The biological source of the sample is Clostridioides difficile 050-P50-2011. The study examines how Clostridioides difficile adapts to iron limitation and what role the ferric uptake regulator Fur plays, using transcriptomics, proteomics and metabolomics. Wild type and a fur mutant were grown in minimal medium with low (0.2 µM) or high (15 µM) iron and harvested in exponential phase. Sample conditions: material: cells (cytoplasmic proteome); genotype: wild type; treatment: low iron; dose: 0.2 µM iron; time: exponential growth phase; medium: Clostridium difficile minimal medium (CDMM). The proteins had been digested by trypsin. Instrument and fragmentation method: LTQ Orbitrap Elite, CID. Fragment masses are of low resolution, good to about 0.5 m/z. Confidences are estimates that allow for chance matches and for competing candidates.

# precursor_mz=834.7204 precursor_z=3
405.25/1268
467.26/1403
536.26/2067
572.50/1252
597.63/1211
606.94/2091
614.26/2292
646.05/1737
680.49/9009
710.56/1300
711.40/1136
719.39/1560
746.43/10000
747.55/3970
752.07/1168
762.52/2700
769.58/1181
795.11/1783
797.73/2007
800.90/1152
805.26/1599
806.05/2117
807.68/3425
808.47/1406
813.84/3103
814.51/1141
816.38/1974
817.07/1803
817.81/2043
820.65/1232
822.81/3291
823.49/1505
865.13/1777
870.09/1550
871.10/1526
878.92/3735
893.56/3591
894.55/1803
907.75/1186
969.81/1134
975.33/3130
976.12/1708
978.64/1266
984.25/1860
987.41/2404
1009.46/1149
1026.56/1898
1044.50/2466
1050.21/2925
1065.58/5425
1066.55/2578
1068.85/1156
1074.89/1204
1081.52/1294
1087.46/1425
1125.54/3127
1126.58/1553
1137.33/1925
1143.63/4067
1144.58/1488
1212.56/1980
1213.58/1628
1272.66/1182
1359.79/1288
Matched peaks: y3 = 405.25, y4 = 536.26, y6 = 746.43, y7 = 893.56, y9 = 1065.58, y10 = 1212.56, y10(2+) = 606.94, y11 = 1359.79, y11(2+) = 680.49, b9 = 1044.50, b10 = 1143.63, b10(2+) = 572.50, b11(2+) = 646.05, b12(2+) = 719.39, b15(2+) = 878.92, b17(2+) = 984.25, b9-H2O = 1026.56, b10-H2O = 1125.54, b11-H2O = 1272.66, b12-H2O(2+) = 710.56, b15-H2O(2+) = 870.09, y6 isotope = 747.55, y7 isotope = 894.55, y9 isotope = 1066.55, b10-H2O isotope = 1126.58, b10 isotope = 1144.58, y10 isotope = 1213.58
Candidate: ETGEIKEQEVFM(+15.99)GDFPLMTER
P(correct): 99%
Formula: C108H168N26O38S2; Share of listed intensity explained: 53%; Bonds covered: 8 of 20; Source protein: DNA-directed RNA polymerase subunit beta (rpoB, Q18CF1); Organism: Clostridioides difficile